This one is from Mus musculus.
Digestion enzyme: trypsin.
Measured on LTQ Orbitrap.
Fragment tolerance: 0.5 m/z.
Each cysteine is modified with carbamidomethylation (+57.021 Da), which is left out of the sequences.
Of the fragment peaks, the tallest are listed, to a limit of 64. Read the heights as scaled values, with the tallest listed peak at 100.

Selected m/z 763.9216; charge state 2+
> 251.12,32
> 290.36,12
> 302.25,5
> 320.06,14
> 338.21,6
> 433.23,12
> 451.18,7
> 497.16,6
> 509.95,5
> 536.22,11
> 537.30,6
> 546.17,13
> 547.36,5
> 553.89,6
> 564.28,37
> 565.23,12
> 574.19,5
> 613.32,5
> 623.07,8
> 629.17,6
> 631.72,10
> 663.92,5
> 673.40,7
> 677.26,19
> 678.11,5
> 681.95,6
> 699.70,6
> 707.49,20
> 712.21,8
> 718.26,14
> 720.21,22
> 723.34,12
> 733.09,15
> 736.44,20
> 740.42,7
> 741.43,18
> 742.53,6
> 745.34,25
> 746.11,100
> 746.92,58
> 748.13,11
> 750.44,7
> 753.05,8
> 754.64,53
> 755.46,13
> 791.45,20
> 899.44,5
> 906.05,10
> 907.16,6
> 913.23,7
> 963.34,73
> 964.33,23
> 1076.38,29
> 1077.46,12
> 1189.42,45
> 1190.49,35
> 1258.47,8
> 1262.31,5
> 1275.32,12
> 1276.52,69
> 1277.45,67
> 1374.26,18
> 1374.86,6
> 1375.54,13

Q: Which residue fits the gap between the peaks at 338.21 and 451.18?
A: gap=112.97; residue=leucine or isoleucine (L/I); residue mass=113.08

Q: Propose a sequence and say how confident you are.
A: LHSLLGDYYQAIK(+6), 99%

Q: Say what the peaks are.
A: {"791.45": "y6", "963.34": "y8", "1076.38": "y9", "1189.42": "y10", "1276.52": "y11", "707.49": "y12++", "251.12": "b2", "338.21": "b3", "451.18": "b4", "564.28": "b5", "736.44": "b7", "899.44": "b8", "1258.47": "y11-H2O", "433.23": "b4-H2O", "546.17": "b5-H2O", "718.26": "b7-H2O", "536.22": "a5", "320.06": "b3-H2O or y3-NH3", "754.64": "p-H2O++", "547.36": "b5-H2O isotope", "565.23": "b5 isotope", "964.33": "y8 isotope", "1077.46": "y9 isotope", "1277.45": "y11 isotope"}

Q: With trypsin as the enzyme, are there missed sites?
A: There are none.

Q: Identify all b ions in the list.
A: b2, b3, b4, b5, b7 and b8.